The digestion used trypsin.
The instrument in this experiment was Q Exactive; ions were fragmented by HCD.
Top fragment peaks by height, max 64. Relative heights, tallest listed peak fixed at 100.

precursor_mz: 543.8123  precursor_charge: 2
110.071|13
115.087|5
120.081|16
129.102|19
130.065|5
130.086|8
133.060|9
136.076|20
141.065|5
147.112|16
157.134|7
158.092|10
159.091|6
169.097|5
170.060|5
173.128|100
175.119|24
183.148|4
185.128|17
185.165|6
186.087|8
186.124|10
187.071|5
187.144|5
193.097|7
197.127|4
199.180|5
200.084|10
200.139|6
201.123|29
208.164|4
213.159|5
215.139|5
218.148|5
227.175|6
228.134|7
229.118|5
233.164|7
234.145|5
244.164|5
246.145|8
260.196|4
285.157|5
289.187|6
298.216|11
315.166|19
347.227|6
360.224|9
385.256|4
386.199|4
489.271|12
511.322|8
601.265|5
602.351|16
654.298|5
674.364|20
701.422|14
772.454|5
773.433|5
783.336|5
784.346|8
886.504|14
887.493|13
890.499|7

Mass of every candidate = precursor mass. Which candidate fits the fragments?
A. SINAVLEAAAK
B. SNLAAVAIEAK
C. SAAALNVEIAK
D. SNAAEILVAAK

A, SINAVLEAAAK. Compare the matched b and y ions: 12 for A, 6 for B, 2 for C and 3 for D.

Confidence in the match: very strong
Identified fragments: 147.112 -> y1, 218.148 -> y2, 289.187 -> y3, 360.224 -> y4, 489.271 -> y5, 602.351 -> y6, 701.422 -> y7, 772.454 -> y8, 886.504 -> y9, 201.123 -> b2, 315.166 -> b3, 386.199 -> b4, 129.102 -> y1-H2O, 130.086 -> y1-NH3, 200.139 -> y2-H2O, 173.128 -> a2, 285.157 -> int. NAV